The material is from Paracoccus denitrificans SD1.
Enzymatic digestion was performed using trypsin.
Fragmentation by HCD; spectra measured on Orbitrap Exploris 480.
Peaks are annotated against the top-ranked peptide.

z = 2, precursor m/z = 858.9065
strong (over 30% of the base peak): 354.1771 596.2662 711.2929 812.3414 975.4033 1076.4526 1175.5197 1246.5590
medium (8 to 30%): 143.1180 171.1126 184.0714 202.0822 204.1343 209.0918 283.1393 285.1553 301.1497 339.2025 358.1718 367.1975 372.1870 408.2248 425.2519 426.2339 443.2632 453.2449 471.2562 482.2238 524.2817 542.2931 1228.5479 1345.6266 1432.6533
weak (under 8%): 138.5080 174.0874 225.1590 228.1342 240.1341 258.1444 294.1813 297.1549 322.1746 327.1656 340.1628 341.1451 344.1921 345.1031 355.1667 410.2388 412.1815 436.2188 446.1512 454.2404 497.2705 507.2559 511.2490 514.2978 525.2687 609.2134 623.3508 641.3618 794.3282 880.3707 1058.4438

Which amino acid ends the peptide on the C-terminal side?
Lysine, written K.

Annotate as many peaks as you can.
204.13 y2 +GK
367.20 y3 +Y
482.22 y4 +D
596.27 y5 +N
711.29 y6 +N[Deamidated]
812.34 y7 +T
975.40 y8 +Y
1076.45 y9 +T
1175.52 y10 +V
1246.56 y11 +A
1345.63 y12 +V
1432.65 y13 +S
171.11 b2 +GI
285.16 b3 +N
372.19 b4 +S
471.26 b5 +V
542.29 b6 +A
641.36 b7 +V
794.33 y7-H2O
1058.44 y9-H2O
1228.55 y11-H2O
354.18 b4-H2O
453.24 b5-H2O
524.28 b6-H2O
525.27 b6-NH3
623.35 b7-H2O
143.12 a2
344.19 a4
443.26 a5
514.30 a6
174.09 NS-CO internal
184.07 NS-H2O internal
202.08 NS internal
228.13 IN internal
240.13 SVA-H2O internal
258.14 SVA internal
283.14 NSV-H2O internal
301.15 NSV internal
345.10 N[Deamidated]ND internal
446.15 TN[Deamidated]ND internal

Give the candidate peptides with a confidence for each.
GINSVAVTYTN[Deamidated]NDYGK [95%]

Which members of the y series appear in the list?
y2, y3, y4, y5, y6, y7, y8, y9, y10, y11, y12 and y13.

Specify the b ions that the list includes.
b2, b3, b4, b5, b6 and b7.